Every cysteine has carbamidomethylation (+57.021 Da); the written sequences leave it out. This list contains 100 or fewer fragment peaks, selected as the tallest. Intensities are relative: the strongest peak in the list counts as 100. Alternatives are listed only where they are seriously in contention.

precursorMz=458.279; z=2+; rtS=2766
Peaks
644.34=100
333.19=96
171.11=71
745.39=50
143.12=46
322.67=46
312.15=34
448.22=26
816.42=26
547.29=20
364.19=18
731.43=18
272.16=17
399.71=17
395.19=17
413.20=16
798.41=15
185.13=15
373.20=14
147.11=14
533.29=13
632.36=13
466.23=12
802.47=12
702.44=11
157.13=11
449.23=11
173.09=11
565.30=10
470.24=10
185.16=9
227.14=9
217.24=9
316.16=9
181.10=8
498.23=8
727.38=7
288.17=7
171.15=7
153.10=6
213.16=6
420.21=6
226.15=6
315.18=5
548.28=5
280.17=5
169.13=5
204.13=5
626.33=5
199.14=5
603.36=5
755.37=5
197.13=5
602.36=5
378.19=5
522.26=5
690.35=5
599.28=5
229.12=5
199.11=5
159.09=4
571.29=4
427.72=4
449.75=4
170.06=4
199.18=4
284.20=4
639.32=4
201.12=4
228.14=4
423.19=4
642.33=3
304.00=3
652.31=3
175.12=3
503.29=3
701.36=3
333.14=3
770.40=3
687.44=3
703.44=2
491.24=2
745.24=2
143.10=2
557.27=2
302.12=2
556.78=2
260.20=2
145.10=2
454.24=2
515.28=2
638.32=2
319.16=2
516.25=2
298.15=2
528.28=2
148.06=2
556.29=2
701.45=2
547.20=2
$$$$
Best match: IAVVLTDGK (90%)
Mods: none | Calculated monoisotopic mass: 914.5437 Da | Matched intensity: 11% | Bond coverage: 8 of 8 | Protein: Collagen alpha-1(XXI) chain (COL21A1, E1BHG5) | Location: 138-146 | Taxon: Bos taurus
Matched peaks: 731.43 = y7+, 185.13 = b2+, 147.11 = y1+, 533.29 = y5+, 632.36 = y6+, 802.47 = y8+, 157.13 = a2+, 420.21 = y4+, 204.13 = y2+, 284.20 = b3+, 515.28 = y5-H2O+, 319.16 = y3+
Probably co-isolated: VATPVDWK/2 at m/z 458.25, with 171.11 = b2+, 272.16 = b3+, 333.19 = y2+, 448.22 = y3+, 547.29 = y4+, 644.34 = y5+, 745.39 = y6+, 816.42 = y7+

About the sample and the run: Sample from Bos taurus. Sample conditions: material: testes parenchyma. The protease here was trypsin. The peptide ions were fragmented by HCD; the mass spectrometer was Q Exactive.